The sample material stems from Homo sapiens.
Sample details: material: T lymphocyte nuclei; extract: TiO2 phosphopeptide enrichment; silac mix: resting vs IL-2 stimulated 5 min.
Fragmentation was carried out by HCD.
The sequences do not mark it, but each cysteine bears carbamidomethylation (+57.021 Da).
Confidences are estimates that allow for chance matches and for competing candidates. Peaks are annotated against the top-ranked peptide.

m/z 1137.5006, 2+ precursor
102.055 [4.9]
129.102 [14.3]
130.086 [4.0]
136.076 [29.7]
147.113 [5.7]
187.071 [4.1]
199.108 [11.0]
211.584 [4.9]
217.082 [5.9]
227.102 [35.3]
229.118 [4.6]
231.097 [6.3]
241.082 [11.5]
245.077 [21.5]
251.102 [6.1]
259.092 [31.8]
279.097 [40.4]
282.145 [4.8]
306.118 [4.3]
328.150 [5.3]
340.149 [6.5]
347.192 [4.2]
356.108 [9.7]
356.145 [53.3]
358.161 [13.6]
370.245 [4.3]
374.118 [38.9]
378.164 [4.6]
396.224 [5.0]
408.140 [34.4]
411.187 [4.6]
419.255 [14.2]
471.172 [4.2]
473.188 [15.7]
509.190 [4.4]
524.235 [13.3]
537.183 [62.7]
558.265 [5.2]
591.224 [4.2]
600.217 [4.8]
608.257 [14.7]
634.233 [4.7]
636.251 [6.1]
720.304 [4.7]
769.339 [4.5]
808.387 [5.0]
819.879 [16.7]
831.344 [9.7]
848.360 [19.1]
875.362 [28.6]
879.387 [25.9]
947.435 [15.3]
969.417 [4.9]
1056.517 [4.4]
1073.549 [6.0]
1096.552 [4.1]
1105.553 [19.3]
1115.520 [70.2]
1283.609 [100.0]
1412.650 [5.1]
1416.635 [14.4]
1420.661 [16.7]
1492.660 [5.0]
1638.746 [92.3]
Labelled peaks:
mz,ion
102.06,imm. E
129.10,y1-H2O
130.09,y1-NH3
136.08,imm. Y
147.11,y1
199.11,internal PE-CO
217.08,internal DE-CO
227.10,internal PE
229.12,internal EV
231.10,internal EE-CO
241.08,internal EE-H2O
245.08,internal DE
251.10,a2
259.09,internal EE
279.10,b2
340.15,internal EEV-H2O
347.19,y3
356.11,internal DEE-H2O
356.15,internal PEE
358.16,internal EEV
374.12,internal DEE
396.22,internal PAVQ
408.14,b3
473.19,internal DEEV
509.19,a4
524.24,internal PEEPA
537.18,b4
558.27,y10++
608.26,a5
636.25,b5
720.30,y6
819.88,y15++
848.36,y7
947.44,y8
1115.52,y10
1283.61,y12
1412.65,y13
1638.75,y15
Match: YDEEVPEEPAPAVQEDEAEK
Probability correct: 99%
Chemical formula: C97H144N22O41
Matched intensity: 80%
Source protein: Zinc finger CCCH domain-containing protein 18 (ZC3H18, Q86VM9)
Location: 130-149
Observed mass: 2272.987 Da
Order not fixed by the main ion series: Y1-D2, P6-E7, P9-A10, P11-A12, E15-E17, A18-E19